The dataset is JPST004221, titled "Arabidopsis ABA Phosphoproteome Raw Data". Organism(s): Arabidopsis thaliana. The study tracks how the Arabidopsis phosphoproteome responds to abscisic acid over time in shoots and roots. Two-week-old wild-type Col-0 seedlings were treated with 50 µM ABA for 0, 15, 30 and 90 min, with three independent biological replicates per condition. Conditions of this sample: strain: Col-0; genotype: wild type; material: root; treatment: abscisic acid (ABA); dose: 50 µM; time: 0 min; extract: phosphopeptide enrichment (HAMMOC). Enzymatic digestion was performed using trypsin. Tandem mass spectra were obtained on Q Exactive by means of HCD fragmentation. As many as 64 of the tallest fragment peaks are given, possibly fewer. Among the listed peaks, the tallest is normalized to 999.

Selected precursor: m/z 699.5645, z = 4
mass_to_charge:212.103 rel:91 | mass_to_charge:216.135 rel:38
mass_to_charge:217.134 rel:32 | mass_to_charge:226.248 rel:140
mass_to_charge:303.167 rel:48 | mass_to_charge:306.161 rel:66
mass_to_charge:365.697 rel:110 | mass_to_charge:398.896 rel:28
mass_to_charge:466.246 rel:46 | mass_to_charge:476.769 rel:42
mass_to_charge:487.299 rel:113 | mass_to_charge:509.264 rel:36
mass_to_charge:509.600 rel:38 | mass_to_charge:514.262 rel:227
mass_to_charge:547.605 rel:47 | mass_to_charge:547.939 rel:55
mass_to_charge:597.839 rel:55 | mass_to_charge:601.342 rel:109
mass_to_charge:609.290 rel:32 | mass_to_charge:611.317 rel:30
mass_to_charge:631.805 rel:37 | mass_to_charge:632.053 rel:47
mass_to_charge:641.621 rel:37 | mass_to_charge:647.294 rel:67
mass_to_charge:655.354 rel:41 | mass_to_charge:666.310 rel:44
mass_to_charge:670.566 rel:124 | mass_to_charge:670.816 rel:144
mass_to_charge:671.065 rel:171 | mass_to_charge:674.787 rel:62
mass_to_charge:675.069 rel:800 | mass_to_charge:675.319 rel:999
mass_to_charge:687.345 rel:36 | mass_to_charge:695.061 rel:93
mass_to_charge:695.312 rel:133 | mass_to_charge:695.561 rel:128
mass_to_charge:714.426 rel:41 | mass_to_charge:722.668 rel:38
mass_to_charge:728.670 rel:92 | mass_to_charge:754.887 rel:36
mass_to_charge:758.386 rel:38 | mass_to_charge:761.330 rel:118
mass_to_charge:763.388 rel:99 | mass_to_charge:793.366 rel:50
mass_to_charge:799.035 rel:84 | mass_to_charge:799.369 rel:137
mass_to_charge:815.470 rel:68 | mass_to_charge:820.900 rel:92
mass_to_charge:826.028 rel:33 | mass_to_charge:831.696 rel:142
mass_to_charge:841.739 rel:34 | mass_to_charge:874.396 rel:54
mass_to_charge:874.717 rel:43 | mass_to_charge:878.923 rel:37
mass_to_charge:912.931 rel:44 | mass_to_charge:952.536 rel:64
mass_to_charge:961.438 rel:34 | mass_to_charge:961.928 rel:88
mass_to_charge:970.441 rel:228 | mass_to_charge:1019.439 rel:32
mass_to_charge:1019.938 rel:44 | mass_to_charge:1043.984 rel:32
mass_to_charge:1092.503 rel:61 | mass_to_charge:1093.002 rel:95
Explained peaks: 487.299 = y4; 601.342 = y5 +N; 714.426 = y6 +L; 815.470 = y7 +T; 952.536 = y8 +H; 476.769 = y8^2; 597.839 = y10^2 +NK; 398.896 = y10^3; 655.354 = y11^2 +D; 466.246 = y12^3 +S; 763.388 = y13^2 +E; 509.264 = y13^3; 820.900 = y14^2 +D; 547.605 = y14^3; 961.928 = y16^2 +S[Phospho]D; 641.621 = y16^3; 1019.439 = y17^2 +D; 761.330 = y19^3 +PF; 831.696 = y21^3 +PN; 874.396 = y22^3 +K; 303.167 = b3 +SSK; 514.262 = b5 +PN; 611.317 = b6 +P; 306.161 = b6^2; 758.386 = b7 +F; 754.887 = y13-17^2; 912.931 = y16-98^2; 970.441 = y17-98^2; 1043.984 = y18-98^2; 1092.503 = y19-98^2; 675.069 = prec-98^4; 695.061 = prec-18^4; 695.312 = prec-17^4; 212.103 = int(PN); 216.135 = int(SK); 509.600 = y13^3 13C; 547.939 = y14^3 13C; 675.319 = prec-98^4 13C; 695.561 = prec-17^4 13C; 1019.938 = y17^2 13C; 1093.002 = y19-98^2 13C
Candidate: SSKPNPFDS[Phospho]DDESDNKHTLNPSKR, very strong
Modified residues: phosphorylation on S9
Molecular formula: C112H176N35O47P
Precursor error: +3.3 ppm
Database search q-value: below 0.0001